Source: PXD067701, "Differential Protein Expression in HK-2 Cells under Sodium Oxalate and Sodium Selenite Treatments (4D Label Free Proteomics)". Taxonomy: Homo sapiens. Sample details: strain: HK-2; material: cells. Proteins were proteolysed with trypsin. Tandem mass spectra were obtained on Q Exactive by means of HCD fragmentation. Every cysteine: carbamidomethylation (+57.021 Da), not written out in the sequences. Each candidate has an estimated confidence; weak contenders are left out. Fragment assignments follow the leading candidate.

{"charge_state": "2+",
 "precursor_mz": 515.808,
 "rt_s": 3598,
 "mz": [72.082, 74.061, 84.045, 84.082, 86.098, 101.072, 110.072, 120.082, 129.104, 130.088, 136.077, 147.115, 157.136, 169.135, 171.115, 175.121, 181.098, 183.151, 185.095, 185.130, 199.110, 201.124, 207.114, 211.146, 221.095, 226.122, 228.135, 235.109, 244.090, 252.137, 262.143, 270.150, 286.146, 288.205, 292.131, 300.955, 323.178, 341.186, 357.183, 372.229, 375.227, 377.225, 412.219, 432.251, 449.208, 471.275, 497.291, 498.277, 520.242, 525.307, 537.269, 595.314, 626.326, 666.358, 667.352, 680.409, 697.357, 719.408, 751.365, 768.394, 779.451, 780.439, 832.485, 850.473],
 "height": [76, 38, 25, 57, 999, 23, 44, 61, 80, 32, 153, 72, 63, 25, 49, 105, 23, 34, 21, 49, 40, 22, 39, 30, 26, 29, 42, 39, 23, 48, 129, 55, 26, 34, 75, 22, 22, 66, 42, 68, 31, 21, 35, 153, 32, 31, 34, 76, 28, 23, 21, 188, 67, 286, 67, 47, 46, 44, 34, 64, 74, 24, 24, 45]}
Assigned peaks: 86.098: L/I immonium, 129.104: y1-18, 147.115: y1, 372.229: y4, 120.082: F immonium, 84.082: K-17 immonium, 171.115: a2, 719.408: y7, 199.110: b2, 74.061: a1, 130.088: y1-17, 226.122: internal PGA, 181.098: b2-18, 201.124: y2-17
Peptide matches:
- TPLSFIPGAK [uncertain]
Neutral mass: 1029.601 Da